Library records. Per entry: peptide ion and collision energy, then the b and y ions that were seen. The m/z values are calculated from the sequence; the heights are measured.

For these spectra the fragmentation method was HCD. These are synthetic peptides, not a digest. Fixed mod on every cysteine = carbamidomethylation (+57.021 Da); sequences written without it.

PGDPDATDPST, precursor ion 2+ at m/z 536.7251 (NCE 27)
120.0655	24	y1
155.0815	3	b2
207.0975	6	y2
270.1085	27	b3
304.1503	45	y3
367.1612	6	b4
419.1772	13	y4
482.1881	18	b5
520.2249	1	y5
553.2253	17	b6
654.2729	19	b7
769.2999	100	b8
803.3417	1	y8
866.3527	2	b9
953.3847	14	b10

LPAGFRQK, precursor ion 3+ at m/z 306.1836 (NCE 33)
147.1128	10	y1
211.1441	1	b2
275.1714	5	y2
289.6741	6	y4^2
318.1848	24	y5^2
353.7034	22	y6^2
402.2298	4	y7^2
431.2725	11	y3
486.2711	3	b5
635.3624	78	y5
706.3995	100	y6

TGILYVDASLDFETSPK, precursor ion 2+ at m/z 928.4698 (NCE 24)
244.1656	17	y2
272.1605	73	b3
331.1976	7	y3
385.2445	38	b4
432.2453	7	y4
548.3079	31	b5
561.2878	6	y5
647.3763	26	b6
708.3563	11	y6
736.3512	5	y13^2
762.4033	9	b7
792.8932	10	y14^2
823.3832	18	y7
833.4404	9	b8
920.4724	7	b9
936.4673	29	y8
1023.4993	38	y9
1033.5564	3	b10
1094.5364	36	y10
1209.5634	100	y11
1308.6318	82	y12
1471.6951	66	y13
1584.7792	12	y14

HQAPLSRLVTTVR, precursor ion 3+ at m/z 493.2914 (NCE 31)
175.1190	13	y1
266.1248	18	b2
337.1619	4	b3
375.2350	1	y3
395.7196	2	b7^2
476.2827	6	y4
501.7958	1	b9^2
522.8298	1	y9^2
547.2987	2	b5
552.3196	2	b10^2
571.3562	30	y10^2
575.3511	3	y5
602.8435	2	b11^2
606.8748	96	y11^2
652.3777	1	b12^2
670.9041	100	y12^2
688.4352	4	y6

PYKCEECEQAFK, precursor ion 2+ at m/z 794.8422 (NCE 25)
147.1128	9	y1
261.1234	27	b2
294.1812	20	y2
365.2183	14	y3
389.2183	21	b3
493.2769	8	y4
549.2490	11	b4
600.7366	1	y9^2
612.7366	2	b9^2
622.3195	5	y5
648.2552	10	b10^2
664.7841	100	y10^2
678.2916	10	b5
721.7894	12	b11^2
746.3158	49	y11^2
782.3502	17	y6
807.3342	12	b6
911.3928	16	y7
967.3648	3	b7
1040.4353	19	y8
1096.4073	7	b8
1200.4659	76	y9
1224.4659	8	b9
1295.5031	16	b10
1328.5609	21	y10
1442.5715	10	b11
1491.6243	5	y11

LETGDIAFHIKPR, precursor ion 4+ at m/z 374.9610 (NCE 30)
175.1190	11	y1
243.1339	37	b2
272.1717	19	y2
325.7085	100	y5^2
344.1816	5	b3
399.2427	50	y6^2
400.2667	41	y3
401.2031	4	b4
434.7612	89	y7^2
491.3033	11	y8^2
513.3508	76	y4
516.2300	20	b5
548.8167	3	y9^2
577.3275	11	y10^2
629.3141	3	b6
650.4097	23	y5
797.4781	6	y6

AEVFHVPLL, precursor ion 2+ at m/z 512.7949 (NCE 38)
132.1019	59	y1
201.0870	80	b2
245.1860	15	y2
292.6450	5	b5^2
300.1554	17	b3
342.1792	4	b6^2
342.2387	22	y3
390.7056	1	b7^2
578.3661	2	y5
584.2827	100	b5
683.3511	87	b6
725.4344	1	y6
780.4039	9	b7
893.4880	4	b8